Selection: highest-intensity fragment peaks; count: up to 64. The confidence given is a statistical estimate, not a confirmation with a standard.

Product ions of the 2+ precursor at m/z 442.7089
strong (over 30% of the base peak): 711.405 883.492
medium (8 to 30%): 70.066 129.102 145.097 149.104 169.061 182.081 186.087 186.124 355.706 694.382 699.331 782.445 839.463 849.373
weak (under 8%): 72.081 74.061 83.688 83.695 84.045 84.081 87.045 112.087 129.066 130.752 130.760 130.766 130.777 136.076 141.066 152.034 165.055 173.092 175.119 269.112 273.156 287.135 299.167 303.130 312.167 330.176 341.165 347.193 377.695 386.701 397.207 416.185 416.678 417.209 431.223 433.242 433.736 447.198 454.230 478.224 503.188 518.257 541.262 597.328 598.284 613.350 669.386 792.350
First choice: GQTGSGKSY
Conf.: very high, 99%
Other possibilities: none close
Matched intensity: 18%; Cleavages seen: 7 of 8; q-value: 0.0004; Neutral mass: 883.403 Da; Order not fixed by the main ion series: G1-Q2
Assigned peaks: [(182.081, "y1"), (269.112, "y2"), (397.207, "y3"), (454.230, "y4"), (541.262, "y5"), (598.284, "y6"), (699.331, "y7"), (186.087, "b2"), (287.135, "b3"), (341.165, "y7-H2O(2+)"), (169.061, "b2-NH3"), (74.061, "Imm-T"), (84.045, "Imm-Q-NH3"), (84.081, "Imm-K-NH3"), (136.076, "Imm-Y")]

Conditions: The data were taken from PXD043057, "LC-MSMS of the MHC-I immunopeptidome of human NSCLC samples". Sample from Homo sapiens. Experimental condition: material: lung tumor tissue; clinical group: non-small cell lung carcinoma; extract: MHC class I immunoprecipitation (W6/32), eluted peptides. Enzyme: none (no digestion step). Data were collected on orbitrap.